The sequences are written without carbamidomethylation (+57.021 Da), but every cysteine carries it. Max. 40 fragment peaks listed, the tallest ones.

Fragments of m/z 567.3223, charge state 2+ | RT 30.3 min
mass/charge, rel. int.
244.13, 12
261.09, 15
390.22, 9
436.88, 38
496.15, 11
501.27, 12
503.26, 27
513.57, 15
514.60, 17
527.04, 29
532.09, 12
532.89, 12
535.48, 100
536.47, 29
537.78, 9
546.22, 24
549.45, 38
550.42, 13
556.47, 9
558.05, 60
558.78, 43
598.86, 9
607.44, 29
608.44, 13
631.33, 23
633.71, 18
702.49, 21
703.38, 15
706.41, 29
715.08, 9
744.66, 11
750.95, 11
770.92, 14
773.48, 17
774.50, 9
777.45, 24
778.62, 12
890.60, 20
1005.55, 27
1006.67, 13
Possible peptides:
- KDIAVAEM(ox)IK [99%]
Modifications: oxidation on M8 | Calculated mass: 1132.6162 Da | Share of listed intensity explained: 37% | Stretches of unproven order: A6-K10
Fragment annotation:
mz,ion
607.44,y5
706.41,y6
777.45,y7
890.60,y8
1005.55,y9
503.26,y9^2
244.13,b2
390.22,y3-NH3
436.88,y8-H2O^2
558.05,precursor-H2O^2
608.44,y5 isotope
778.62,y7 isotope
1006.67,y9 isotope

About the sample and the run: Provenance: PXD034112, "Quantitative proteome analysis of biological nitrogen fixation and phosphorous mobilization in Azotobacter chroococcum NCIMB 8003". Experimental condition: organism: Azotobacter chroococcum; strain: NCIMB 8003; material: cells. The proteins had been digested by trypsin. The peptide ions were fragmented by CID; the mass spectrometer was Orbitrap Fusion. MS2 resolution: low (0.5 m/z tolerance).